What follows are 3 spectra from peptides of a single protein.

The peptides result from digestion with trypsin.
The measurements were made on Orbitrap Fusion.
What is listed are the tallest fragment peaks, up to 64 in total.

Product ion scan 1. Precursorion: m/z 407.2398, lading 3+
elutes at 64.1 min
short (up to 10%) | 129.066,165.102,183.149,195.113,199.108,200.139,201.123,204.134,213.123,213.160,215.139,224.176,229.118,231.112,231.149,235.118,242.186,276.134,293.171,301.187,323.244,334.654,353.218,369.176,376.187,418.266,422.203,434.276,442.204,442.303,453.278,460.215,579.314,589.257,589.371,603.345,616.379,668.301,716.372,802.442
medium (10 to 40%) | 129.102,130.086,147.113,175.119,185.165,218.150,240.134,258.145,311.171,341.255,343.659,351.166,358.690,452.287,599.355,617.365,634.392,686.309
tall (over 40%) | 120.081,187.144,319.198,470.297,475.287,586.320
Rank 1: KLVEFQGVTAK [0.99]
Identified fragments: 120.081 (imm F); 129.102 (y1-H2O+); 130.086 (y1-NH3+); 147.113 (y1+); 185.165 (int. LV-CO); 200.139 (y2-H2O+); 201.123 (y2-NH3+); 213.160 (int. LV); 218.150 (y2+); 224.176 (b2-H2O+); 229.118 (int. VE); 240.134 (int. GVT-H2O); 242.186 (b2+); 258.145 (int. GVT); 276.134 (int. FQ); 293.171 (y6-H2O++); 301.187 (y3-H2O+); 319.198 (y3+); 323.244 (b3-H2O+); 341.255 (b3+); 376.187 (int. VEF); 418.266 (y4+); 442.303 (a4+); 452.287 (b4-H2O+); 470.297 (b4+); 475.287 (y5+); 586.320 (y6-NH3+); 589.371 (a5+); 599.355 (b5-H2O+); 603.345 (y6+); 617.365 (b5+); 802.442 (b7+)

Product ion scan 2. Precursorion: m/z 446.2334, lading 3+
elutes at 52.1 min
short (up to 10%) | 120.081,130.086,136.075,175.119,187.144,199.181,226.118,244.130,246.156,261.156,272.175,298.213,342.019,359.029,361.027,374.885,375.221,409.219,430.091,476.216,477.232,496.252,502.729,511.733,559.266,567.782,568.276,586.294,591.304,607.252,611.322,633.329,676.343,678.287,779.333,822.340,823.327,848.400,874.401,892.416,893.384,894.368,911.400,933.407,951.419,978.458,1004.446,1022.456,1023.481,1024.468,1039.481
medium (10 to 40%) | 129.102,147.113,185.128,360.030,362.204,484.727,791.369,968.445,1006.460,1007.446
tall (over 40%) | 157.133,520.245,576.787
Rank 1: AILAGYRDDTNK [0.99]
Identified fragments: 129.102 (y1-H2O+); 130.086 (y1-NH3+); 136.075 (imm Y); 147.113 (y1+); 157.133 (a2+); 185.128 (b2+); 244.130 (y2-NH3+); 261.156 (y2+); 298.213 (b3+); 362.204 (y3+); 476.216 (y8-NH3++); 477.232 (y4+); 484.727 (y8++); 511.733 (y9-NH3++); 520.245 (y9++); 567.782 (y10-H2O++); 568.276 (y10-NH3++); 576.787 (y10++); 633.329 (y11++); 951.419 (y8-NH3+); 968.445 (y8+); 1022.456 (y9-NH3+); 1039.481 (y9+)

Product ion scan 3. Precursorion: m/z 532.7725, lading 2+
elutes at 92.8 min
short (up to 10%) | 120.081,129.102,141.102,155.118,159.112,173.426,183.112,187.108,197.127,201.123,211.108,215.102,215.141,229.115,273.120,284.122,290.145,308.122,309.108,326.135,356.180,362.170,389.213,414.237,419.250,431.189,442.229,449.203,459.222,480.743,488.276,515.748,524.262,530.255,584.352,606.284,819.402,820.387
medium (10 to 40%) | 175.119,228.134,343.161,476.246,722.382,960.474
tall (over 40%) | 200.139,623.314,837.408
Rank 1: NIDVFSVDR [0.99]
Identified fragments: 120.081 (imm F); 159.112 (int. SV-CO); 175.119 (y1+); 187.108 (int. SV); 200.139 (a2+); 211.108 (b2-NH3+); 215.102 (int. DV); 228.134 (b2+); 273.120 (y2-NH3+); 290.145 (y2+); 326.135 (b3-NH3+); 343.161 (b3+); 362.170 (int. DVF); 389.213 (y3+); 414.237 (a4+); 442.229 (b4+); 449.203 (int. DVFS); 459.222 (y4-NH3+); 476.246 (y4+); 524.262 (p-NH3++); 606.284 (y5-NH3+); 623.314 (y5+); 722.382 (y6+); 819.402 (y7-H2O+); 820.387 (y7-NH3+); 837.408 (y7+)

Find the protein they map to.
ABC transporter, substrate-binding protein, family 3 (CLOSTASPAR_00467, C0CU18, [Clostridium] asparagiforme).

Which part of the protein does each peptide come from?
KLVEFQGVTAK (123-133), NIDVFSVDR (237-245), AILAGYRDDTNK (246-257).

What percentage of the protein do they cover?
Sequence coverage: 32/306 residues, 10%.